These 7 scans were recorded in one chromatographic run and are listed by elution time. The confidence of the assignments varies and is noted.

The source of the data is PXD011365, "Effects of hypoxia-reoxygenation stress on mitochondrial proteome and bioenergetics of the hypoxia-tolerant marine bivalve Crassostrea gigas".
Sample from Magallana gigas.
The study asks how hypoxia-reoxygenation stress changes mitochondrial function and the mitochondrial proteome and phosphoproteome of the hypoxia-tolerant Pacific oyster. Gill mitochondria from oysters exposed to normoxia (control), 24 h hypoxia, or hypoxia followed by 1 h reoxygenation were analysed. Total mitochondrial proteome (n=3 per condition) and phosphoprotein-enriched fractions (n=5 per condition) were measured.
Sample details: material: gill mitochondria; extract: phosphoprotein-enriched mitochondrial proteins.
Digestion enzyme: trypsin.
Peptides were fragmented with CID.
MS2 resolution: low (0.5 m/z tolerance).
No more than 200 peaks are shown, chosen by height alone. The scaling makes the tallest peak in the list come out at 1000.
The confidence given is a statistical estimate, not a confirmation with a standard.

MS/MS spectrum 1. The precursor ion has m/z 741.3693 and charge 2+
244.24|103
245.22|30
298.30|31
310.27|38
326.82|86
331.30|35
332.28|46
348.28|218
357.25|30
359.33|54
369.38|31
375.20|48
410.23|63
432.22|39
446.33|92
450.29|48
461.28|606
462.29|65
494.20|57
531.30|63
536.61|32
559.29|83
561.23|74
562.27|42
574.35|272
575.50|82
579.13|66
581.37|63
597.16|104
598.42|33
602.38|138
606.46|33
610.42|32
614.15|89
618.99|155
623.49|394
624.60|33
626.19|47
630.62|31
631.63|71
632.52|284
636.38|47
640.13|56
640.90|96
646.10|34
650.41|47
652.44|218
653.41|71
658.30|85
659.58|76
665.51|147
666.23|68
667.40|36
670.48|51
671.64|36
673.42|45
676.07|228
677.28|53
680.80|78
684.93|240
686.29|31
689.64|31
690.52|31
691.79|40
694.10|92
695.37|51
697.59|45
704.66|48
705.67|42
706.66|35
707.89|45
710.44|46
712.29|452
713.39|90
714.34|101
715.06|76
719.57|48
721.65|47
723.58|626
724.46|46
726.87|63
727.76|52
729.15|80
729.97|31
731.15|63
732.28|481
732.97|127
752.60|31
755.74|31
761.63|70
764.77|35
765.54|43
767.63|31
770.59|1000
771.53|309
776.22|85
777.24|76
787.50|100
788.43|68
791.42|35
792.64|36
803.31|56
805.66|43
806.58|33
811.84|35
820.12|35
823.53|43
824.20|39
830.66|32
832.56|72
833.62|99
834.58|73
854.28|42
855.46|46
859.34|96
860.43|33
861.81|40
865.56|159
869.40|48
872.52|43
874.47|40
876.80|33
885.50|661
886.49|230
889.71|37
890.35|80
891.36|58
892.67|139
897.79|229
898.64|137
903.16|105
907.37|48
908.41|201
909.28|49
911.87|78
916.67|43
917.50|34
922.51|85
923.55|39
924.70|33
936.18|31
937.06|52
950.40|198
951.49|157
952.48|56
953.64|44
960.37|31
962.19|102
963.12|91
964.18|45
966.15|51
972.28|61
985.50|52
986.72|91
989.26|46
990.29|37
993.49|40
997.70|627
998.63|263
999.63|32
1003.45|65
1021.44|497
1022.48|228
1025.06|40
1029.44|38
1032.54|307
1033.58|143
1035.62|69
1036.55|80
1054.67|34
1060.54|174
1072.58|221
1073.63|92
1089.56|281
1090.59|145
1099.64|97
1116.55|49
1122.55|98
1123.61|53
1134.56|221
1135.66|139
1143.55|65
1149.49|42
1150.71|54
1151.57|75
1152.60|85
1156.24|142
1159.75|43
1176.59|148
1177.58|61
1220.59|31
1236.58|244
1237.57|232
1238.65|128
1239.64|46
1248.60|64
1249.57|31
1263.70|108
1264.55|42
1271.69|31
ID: MISQAYEVLSDPK as its M+1 isotope
Chance of being right: 0.99
Calculated mass: 1479.7279 Da
Peaks accounted for:
m/z 244.24: y2
m/z 446.33: y4
m/z 559.29: y5
m/z 658.30: y6
m/z 787.50: y7
m/z 950.40: y8
m/z 1021.44: y9
m/z 1236.58: y11
m/z 618.99: y11++
m/z 531.30: b5
m/z 922.51: b8
m/z 1122.55: b10
m/z 432.22: a4
m/z 732.28: prec-H2O++
m/z 923.55: b8 13C
m/z 1022.48: y9 13C
m/z 1123.61: b10 13C

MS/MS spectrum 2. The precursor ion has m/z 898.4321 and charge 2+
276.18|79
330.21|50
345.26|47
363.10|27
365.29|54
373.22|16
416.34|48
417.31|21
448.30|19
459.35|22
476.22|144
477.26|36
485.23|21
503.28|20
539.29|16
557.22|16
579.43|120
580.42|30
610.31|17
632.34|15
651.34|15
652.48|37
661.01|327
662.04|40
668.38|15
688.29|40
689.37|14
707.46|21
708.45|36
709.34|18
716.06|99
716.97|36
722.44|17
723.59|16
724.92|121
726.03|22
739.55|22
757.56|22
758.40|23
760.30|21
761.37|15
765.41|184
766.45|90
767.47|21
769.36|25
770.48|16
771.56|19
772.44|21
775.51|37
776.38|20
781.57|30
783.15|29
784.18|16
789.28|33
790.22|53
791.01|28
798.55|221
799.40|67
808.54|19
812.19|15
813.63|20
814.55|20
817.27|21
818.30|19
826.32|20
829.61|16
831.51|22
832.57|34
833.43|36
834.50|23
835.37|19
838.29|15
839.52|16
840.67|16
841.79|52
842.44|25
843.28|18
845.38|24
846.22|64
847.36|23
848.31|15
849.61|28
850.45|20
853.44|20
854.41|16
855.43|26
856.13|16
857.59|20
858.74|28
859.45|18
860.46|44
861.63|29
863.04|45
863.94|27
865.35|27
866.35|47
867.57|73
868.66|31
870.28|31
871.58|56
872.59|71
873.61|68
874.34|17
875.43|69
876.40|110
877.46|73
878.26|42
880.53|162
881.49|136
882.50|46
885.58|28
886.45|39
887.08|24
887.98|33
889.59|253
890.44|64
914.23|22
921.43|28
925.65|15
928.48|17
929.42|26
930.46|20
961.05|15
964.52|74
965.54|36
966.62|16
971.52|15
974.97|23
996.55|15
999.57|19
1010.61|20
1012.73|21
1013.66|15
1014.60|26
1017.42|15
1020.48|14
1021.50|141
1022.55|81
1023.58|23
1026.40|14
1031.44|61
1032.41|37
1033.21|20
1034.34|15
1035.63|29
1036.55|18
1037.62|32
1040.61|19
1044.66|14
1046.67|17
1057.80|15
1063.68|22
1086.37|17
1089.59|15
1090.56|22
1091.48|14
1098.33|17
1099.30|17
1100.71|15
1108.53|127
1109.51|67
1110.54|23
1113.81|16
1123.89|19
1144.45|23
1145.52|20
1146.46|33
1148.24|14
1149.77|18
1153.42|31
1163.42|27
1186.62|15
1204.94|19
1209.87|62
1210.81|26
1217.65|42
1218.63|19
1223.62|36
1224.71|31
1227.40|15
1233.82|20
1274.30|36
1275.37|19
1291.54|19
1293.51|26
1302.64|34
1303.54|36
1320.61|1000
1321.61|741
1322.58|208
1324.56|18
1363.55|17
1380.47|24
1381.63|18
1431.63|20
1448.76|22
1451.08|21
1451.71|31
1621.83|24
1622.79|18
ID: ISFQPN(deam)SGAQGEYAGLR
Chance of being right: 0.98
Calculated mass: 1794.8537 Da
Peaks accounted for:
m/z 345.26: y3
m/z 416.34: y4
m/z 579.43: y5
m/z 708.45: y6
m/z 765.41: y7
m/z 964.52: y9
m/z 1021.50: y10
m/z 1108.53: y11
m/z 1223.62: y12
m/z 1320.61: y13
m/z 661.01: y13++
m/z 1448.76: y14
m/z 724.92: y14++
m/z 798.55: y15++
m/z 476.22: b4
m/z 688.29: b6
m/z 1031.44: b10
m/z 1217.65: b12
m/z 1451.71: b14
m/z 1621.83: b16
m/z 876.40: y8-NH3
m/z 1090.56: y11-H2O
m/z 1302.64: y13-H2O
m/z 1303.54: y13-NH3
m/z 1431.63: y14-NH3
m/z 716.06: y14-H2O++
m/z 330.21: b3-H2O
m/z 758.40: b7-NH3
m/z 886.45: b9-NH3
m/z 889.59: prec-H2O++
m/z 477.26: b4 13C
m/z 580.42: y5 13C
m/z 689.37: b6 13C
m/z 709.34: y6 13C
m/z 766.45: y7 13C
m/z 877.46: y8-NH3 13C
m/z 965.54: y9 13C
m/z 1022.55: y10 13C
m/z 1032.41: b10 13C
m/z 1109.51: y11 13C
m/z 1218.63: b12 13C
m/z 1224.71: y12 13C
m/z 1321.61: y13 13C
m/z 1622.79: b16 13C

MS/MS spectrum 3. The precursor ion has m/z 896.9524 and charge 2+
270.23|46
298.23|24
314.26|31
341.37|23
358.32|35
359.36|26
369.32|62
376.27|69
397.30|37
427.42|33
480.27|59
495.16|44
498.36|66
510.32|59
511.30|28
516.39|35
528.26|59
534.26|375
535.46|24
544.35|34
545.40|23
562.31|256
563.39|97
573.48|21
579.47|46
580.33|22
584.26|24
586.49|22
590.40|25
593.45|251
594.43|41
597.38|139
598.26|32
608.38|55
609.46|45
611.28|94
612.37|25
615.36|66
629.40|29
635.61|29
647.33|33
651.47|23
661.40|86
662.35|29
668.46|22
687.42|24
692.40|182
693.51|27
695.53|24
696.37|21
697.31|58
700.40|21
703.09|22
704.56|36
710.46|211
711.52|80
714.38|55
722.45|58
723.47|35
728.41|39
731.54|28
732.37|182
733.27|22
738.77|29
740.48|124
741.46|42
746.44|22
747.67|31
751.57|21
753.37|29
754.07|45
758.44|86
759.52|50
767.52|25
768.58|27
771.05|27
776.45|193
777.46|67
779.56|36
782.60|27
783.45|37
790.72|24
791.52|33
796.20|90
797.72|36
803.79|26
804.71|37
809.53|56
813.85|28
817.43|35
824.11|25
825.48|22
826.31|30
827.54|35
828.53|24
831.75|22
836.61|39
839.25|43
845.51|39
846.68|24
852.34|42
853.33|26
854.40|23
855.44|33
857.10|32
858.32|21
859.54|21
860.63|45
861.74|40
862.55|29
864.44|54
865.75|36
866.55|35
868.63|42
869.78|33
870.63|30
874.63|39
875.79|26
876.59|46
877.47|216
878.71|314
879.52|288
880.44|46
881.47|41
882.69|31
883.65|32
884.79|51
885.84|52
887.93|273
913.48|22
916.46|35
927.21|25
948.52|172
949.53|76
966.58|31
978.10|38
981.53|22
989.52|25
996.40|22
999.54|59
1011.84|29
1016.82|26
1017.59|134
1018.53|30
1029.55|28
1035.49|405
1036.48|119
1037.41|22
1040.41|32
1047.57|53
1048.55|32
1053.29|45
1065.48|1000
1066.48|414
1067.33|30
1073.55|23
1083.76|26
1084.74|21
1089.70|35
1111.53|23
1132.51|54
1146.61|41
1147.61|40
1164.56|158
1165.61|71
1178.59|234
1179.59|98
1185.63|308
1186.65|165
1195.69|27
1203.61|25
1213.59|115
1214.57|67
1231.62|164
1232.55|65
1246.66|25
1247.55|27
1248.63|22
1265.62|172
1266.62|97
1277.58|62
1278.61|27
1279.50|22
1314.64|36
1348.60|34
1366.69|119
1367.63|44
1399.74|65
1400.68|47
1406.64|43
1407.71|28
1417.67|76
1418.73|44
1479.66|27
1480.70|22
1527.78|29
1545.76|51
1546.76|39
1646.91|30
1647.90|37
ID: VAE(me)LTTESATDVWQTK
Chance of being right: 0.75
Peaks accounted for:
m/z 376.27: y3
m/z 562.31: y4
m/z 661.40: y5
m/z 776.45: y6
m/z 877.47: y7
m/z 948.52: y8
m/z 1035.49: y9
m/z 1164.56: y10
m/z 1265.62: y11
m/z 1366.69: y12
m/z 314.26: b3
m/z 528.26: b5
m/z 629.40: b6
m/z 758.44: b7
m/z 845.51: b8
m/z 916.46: b9
m/z 1017.59: b10
m/z 1132.51: b11
m/z 1231.62: b12
m/z 1417.67: b13
m/z 1545.76: b14
m/z 1646.91: b15
m/z 544.35: y4-H2O
m/z 1146.61: y10-H2O
m/z 510.32: b5-H2O
m/z 611.28: b6-H2O
m/z 999.54: b10-H2O
m/z 1213.59: b12-H2O
m/z 1399.74: b13-H2O
m/z 1527.78: b14-H2O
m/z 740.48: b7-H2O or y13++
m/z 887.93: prec-H2O++
m/z 563.39: y4 13C
m/z 612.37: b6-H2O 13C
m/z 662.35: y5 13C
m/z 759.52: b7 13C
m/z 777.46: y6 13C
m/z 846.68: b8 13C
m/z 949.53: y8 13C
m/z 1036.48: y9 13C
m/z 1165.61: y10 13C
m/z 1214.57: b12-H2O 13C
m/z 1232.55: b12 13C
m/z 1266.62: y11 13C
m/z 1367.63: y12 13C
m/z 1400.68: b13-H2O 13C
m/z 1418.73: b13 13C
m/z 1546.76: b14 13C
m/z 1647.90: b15 13C

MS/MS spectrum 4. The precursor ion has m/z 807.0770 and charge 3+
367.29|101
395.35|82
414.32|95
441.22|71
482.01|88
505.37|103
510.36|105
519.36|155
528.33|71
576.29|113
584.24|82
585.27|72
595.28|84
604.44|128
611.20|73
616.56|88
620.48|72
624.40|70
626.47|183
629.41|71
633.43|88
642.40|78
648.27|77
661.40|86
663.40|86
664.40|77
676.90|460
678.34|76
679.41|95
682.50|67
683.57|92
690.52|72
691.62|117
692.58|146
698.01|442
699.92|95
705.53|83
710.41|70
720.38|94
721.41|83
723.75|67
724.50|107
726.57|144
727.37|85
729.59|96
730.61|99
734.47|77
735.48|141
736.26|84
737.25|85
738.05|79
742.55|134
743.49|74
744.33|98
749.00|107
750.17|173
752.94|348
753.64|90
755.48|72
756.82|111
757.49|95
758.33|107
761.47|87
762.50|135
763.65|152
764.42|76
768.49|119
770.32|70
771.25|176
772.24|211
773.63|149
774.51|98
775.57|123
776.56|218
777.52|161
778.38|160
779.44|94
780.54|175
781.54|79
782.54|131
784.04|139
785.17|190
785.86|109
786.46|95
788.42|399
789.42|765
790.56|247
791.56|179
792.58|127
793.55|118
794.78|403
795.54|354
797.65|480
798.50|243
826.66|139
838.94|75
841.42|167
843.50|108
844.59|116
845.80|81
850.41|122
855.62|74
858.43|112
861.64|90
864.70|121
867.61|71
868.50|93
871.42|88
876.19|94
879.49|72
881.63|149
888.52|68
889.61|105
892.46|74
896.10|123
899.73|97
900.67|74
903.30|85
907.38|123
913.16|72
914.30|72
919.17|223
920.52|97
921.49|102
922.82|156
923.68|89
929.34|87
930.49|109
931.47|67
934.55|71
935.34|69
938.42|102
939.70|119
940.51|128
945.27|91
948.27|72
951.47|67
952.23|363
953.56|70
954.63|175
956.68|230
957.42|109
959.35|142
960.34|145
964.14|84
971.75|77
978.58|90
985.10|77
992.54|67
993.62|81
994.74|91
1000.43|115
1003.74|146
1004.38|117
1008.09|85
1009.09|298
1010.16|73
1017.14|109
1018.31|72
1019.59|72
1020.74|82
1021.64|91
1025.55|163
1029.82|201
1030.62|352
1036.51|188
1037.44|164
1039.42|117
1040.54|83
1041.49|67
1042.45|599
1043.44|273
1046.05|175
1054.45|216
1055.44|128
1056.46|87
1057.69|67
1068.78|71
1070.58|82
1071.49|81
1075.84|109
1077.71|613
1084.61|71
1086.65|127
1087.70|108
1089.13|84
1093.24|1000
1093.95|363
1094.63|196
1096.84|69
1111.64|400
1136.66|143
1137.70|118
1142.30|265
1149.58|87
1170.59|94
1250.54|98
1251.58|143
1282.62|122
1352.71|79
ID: VLDERPNNVVDIFEDVSKDSK as its M+1 isotope
Chance of being right: 0.99
Calculated mass: 2417.2074 Da
Peaks accounted for:
m/z 663.40: y6
m/z 907.38: y8
m/z 1054.45: y9
m/z 1282.62: y11
m/z 797.65: y14++
m/z 1046.05: y18++
m/z 698.01: y18+++
m/z 710.41: b6
m/z 938.42: b8
m/z 1251.58: b11
m/z 626.47: b11++
m/z 1093.24: b19++
m/z 1019.59: b9-H2O
m/z 1136.66: b10 or b20++
m/z 1055.44: y9 13C

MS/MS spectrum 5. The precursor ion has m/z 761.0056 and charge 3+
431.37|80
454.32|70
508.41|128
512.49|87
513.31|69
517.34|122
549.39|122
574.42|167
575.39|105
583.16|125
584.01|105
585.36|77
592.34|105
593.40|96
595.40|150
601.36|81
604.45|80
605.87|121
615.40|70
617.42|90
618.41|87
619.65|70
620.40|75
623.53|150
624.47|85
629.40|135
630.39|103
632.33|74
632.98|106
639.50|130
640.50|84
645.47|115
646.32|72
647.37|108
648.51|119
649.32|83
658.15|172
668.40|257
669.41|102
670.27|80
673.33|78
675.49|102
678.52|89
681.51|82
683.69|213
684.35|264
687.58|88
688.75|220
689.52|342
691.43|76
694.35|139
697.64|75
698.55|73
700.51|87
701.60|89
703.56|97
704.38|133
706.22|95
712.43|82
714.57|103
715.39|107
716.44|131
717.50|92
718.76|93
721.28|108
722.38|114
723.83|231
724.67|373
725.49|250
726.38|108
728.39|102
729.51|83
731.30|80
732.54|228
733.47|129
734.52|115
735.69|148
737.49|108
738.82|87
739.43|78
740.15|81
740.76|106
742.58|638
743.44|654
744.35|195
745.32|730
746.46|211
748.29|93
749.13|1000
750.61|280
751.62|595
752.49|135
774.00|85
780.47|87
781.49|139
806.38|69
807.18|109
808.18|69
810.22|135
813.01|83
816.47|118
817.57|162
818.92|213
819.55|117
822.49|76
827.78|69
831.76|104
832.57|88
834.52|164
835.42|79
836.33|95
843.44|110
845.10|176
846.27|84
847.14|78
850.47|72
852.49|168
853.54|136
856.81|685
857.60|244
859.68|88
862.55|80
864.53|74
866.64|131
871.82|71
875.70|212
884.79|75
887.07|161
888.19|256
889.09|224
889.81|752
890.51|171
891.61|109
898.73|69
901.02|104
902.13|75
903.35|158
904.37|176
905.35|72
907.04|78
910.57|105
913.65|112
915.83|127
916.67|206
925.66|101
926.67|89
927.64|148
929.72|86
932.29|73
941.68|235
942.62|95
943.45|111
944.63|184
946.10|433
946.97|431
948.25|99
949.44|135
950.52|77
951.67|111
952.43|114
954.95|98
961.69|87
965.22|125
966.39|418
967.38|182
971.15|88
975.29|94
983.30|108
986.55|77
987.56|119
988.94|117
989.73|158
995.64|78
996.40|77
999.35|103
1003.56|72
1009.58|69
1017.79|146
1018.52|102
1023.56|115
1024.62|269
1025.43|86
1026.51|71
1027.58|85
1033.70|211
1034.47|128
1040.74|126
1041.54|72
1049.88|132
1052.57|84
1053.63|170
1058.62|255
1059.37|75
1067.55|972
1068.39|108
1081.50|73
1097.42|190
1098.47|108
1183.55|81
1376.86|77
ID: EAMKDC(cam)FTSLMNQESDFVK as its M+1 isotope
Chance of being right: 0.99
Calculated mass: 2278.9908 Da
Peaks accounted for:
m/z 508.41: y4
m/z 595.40: y5
m/z 852.49: y7
m/z 966.39: y8
m/z 1097.42: y9
m/z 549.39: y9++
m/z 605.87: y10++
m/z 983.30: b8
m/z 1183.55: b10
m/z 592.34: b10++
m/z 843.44: b14++
m/z 887.07: b15++
m/z 944.63: b16++
m/z 1067.55: b18++
m/z 967.38: y8 13C
m/z 1098.47: y9 13C

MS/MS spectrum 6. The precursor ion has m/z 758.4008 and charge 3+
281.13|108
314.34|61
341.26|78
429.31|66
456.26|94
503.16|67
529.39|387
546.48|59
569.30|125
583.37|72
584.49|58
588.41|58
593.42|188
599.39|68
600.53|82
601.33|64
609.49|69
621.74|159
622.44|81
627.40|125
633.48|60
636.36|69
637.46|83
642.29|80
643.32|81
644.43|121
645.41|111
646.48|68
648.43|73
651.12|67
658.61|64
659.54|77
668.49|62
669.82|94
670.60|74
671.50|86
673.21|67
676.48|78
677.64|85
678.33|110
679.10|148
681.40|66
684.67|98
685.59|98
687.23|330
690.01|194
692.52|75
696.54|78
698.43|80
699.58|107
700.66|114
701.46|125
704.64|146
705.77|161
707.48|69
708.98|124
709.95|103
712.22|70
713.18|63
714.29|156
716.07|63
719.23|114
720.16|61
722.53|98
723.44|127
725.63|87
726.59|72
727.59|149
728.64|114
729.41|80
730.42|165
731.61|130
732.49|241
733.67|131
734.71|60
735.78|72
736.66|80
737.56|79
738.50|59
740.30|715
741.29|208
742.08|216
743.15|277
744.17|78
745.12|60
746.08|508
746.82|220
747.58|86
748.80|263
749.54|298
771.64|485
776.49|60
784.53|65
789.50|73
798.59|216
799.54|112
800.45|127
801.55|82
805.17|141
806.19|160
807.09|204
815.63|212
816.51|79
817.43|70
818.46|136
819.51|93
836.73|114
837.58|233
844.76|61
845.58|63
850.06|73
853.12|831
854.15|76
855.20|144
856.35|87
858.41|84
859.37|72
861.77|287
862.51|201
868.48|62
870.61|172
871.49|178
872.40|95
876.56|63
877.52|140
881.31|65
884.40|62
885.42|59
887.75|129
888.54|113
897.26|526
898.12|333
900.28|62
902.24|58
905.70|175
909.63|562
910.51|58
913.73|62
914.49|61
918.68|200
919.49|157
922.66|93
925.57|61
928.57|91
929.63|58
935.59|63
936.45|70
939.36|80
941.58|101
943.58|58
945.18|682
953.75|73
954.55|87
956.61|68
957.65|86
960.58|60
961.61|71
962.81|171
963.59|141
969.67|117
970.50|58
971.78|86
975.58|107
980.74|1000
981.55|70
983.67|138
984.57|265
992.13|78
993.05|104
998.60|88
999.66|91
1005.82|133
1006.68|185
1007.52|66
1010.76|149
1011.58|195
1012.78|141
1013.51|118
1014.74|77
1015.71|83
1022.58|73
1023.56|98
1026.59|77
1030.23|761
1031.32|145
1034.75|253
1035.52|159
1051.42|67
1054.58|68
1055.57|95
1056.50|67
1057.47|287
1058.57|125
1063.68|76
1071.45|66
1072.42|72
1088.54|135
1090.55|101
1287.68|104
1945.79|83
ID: DVVAALYGELGKPGFSE(me)LHEK
Chance of being right: 0.55
Close rivals: DVVAALYGELGKPGFSELHE(me)K, 0.15
Peaks accounted for (top candidate):
m/z 960.58: y8
m/z 1057.47: y9
m/z 529.39: y9++
m/z 593.42: y10++
m/z 621.74: y11++
m/z 678.33: y12++
m/z 743.15: y13++
m/z 771.64: y14++
m/z 853.12: y15++
m/z 909.63: y16++
m/z 945.18: y17++
m/z 980.74: y18++
m/z 1030.23: y19++
m/z 687.23: y19+++
m/z 314.34: b3
m/z 456.26: b5
m/z 569.30: b6
m/z 732.49: b7
m/z 789.50: b8
m/z 1088.54: b11
m/z 999.66: b19++
m/z 733.67: b7 13C
m/z 1058.57: y9 13C

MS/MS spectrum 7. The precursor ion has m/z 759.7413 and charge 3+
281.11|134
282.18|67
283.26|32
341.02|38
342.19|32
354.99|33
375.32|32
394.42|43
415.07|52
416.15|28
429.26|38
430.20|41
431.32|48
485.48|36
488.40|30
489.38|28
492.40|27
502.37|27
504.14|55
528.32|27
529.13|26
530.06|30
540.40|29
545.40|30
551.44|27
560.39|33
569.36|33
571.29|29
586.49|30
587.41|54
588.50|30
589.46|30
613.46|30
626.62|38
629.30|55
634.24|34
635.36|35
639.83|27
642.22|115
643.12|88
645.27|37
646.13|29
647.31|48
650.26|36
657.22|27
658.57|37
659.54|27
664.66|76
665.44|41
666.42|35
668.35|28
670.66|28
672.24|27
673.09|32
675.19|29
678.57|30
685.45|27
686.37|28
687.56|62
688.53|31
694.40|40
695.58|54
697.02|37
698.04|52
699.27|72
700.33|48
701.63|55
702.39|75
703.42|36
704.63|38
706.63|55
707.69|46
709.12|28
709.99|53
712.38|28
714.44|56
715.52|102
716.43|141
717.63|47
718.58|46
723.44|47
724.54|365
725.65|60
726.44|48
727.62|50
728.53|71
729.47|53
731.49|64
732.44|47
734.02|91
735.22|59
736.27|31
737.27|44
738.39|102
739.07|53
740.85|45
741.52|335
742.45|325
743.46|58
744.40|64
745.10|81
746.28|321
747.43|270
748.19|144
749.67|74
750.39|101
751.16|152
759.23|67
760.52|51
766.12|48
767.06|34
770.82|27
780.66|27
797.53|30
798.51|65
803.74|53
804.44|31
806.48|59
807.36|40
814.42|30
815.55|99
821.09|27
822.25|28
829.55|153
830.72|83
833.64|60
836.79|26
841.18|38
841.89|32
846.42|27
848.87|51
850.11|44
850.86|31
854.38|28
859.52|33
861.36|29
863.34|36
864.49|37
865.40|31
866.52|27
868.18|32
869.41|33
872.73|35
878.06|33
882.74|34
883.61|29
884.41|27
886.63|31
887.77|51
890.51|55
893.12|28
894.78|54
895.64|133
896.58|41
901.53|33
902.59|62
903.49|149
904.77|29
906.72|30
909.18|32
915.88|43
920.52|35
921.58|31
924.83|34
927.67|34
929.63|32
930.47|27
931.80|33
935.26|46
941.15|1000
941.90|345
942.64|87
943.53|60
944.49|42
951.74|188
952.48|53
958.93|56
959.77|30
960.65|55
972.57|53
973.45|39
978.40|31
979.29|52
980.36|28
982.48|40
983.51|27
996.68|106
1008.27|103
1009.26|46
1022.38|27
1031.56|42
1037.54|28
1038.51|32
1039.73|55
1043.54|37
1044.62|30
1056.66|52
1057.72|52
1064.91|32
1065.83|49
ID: FGVEDVVPETFNLIEVLLDK as its M+1 isotope
Chance of being right: 0.90
Calculated mass: 2275.1988 Da
Peaks accounted for:
m/z 716.43: y6
m/z 829.55: y7
m/z 942.64: y8
m/z 746.28: b7
m/z 724.54: b13++
m/z 951.74: b17++
m/z 1008.27: b18++
m/z 715.52: b13-H2O++
m/z 815.55: y14++ or a8
m/z 830.72: y7 13C
m/z 943.53: y8 13C